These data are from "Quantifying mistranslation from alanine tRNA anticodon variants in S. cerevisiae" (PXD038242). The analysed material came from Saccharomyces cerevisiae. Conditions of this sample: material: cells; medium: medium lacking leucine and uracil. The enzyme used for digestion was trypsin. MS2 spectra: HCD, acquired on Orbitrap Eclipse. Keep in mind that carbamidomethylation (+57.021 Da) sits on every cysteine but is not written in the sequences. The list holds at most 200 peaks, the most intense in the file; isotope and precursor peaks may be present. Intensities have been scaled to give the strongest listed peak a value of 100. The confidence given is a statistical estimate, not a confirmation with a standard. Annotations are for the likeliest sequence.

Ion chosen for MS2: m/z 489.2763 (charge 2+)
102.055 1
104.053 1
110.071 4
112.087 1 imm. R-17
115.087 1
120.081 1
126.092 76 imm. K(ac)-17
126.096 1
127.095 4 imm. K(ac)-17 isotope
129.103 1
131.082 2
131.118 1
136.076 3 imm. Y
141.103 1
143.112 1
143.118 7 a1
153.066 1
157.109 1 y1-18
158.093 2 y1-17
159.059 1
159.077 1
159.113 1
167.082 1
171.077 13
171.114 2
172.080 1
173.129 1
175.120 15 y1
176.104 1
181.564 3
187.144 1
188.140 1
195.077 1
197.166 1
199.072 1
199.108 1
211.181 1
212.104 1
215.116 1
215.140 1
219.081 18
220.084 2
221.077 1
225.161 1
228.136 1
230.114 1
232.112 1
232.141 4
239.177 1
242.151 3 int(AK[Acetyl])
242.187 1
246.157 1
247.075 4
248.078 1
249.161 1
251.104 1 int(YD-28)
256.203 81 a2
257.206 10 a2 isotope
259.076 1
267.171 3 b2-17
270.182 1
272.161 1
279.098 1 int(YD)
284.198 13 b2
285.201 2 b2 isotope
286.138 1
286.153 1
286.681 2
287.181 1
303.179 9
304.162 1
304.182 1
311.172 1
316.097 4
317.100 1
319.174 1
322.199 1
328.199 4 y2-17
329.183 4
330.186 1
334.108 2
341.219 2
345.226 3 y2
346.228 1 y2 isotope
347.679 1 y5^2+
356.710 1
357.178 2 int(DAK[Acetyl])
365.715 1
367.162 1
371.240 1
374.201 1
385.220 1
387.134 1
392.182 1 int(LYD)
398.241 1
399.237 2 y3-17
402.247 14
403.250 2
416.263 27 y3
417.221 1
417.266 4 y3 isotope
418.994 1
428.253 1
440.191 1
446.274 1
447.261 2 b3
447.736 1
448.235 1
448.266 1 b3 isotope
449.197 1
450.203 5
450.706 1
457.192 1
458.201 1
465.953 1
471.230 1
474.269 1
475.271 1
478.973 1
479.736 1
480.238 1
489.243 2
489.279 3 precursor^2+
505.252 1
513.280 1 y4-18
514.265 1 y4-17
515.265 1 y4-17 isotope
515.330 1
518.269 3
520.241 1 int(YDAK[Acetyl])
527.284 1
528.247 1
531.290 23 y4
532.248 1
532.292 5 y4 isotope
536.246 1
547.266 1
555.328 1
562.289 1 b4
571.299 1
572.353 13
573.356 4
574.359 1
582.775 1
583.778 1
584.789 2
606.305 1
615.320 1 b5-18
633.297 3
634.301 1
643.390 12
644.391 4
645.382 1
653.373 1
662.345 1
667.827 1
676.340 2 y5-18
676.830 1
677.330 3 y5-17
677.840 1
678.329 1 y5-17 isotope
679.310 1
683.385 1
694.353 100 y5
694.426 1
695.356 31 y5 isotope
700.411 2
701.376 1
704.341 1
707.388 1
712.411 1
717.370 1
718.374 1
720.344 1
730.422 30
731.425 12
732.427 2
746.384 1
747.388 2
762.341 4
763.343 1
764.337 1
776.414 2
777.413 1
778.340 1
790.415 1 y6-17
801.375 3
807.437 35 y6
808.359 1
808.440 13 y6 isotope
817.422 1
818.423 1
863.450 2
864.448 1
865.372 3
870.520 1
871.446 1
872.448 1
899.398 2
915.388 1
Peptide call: K[Acetyl]LYDAK[Acetyl]R (prob. 90%)
Calculated monoisotopic mass: 976.5342 Da; Precursor error: +4.0 ppm; Backbone bonds with an ion: 6 of 6; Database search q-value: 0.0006; From protein: Nucleoporin POM152 (POM152, P39685); Residues: 661-667; Organism: Saccharomyces cerevisiae; Precursor neutral mass: 976.538 Da; Residues whose order the peaks leave open: none